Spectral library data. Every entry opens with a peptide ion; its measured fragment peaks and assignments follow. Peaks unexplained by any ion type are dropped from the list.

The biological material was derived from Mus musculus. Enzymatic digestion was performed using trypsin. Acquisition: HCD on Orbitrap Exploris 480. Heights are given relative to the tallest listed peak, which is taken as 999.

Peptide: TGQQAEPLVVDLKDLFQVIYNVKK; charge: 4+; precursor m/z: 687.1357
[211.14, 329] [int. PL]
[275.21, 443] [y2]
[278.11, 183] [int. YN]
[287.14, 370] [b3]
[382.74, 194] [y6^2]
[391.20, 256] [int. IYN]
[415.19, 268] [b4]
[488.32, 277] [y4]
[597.26, 182] [b6-H2O]
[598.25, 228] [b6-NH3]
[615.28, 580] [b6]
[651.38, 999] [y5]
[711.09, 216] [y18^3]
[764.47, 873] [y6]
[825.42, 466] [b8]
[861.99, 500] [y14^2]
[863.53, 680] [y7]
[911.53, 583] [y15^2]
[961.07, 429] [y16^2]
[991.59, 337] [y8]
[1138.67, 248] [y9]
[1366.76, 268] [y11]
Conf.: near certain

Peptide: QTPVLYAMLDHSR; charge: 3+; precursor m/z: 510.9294
[169.13, 782] [int. PV-CO]
[175.12, 222] [y1]
[197.13, 438] [int. PV]
[202.12, 199] [a2]
[207.11, 103] [int. YA-CO]
[212.10, 139] [b2-H2O]
[230.12, 129] [b2]
[235.11, 104] [int. YA]
[310.21, 220] [int. PVL]
[379.68, 109] [y6^2]
[399.21, 999] [y3]
[408.22, 109] [b4-H2O]
[473.28, 132] [int. PVLY]
[514.24, 902] [y4]
[521.31, 249] [b5-H2O]
[627.32, 685] [y5]
[684.37, 189] [b6-H2O]
[755.40, 177] [b7-H2O]
[758.36, 382] [y6]
[829.40, 422] [y7]
[992.47, 431] [y8]
[1105.55, 271] [y9]
Conf.: near certain

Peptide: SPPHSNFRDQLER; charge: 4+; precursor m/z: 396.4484
[157.10, 607] [a2]
[175.12, 334] [y1]
[235.12, 304] [int. PH]
[434.55, 999] [y10^3]
[466.90, 555] [y11^3]
[482.25, 215] [y7^2]
[499.25, 347] [y12^3]
[539.27, 202] [y8^2]
[545.31, 141] [y4]
[582.79, 784] [y9^2]
[651.32, 649] [y10^2]
[699.85, 204] [y11^2]
[700.35, 335] [y11^2 13C]
Conf.: near certain

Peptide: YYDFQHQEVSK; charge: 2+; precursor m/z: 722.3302
[234.15, 431] [y2]
[299.14, 999] [a2]
[442.16, 504] [b3]
[559.26, 397] [y9^2]
[590.32, 460] [y5]
[727.38, 686] [y6]
[1117.53, 858] [y9]
Conf.: near certain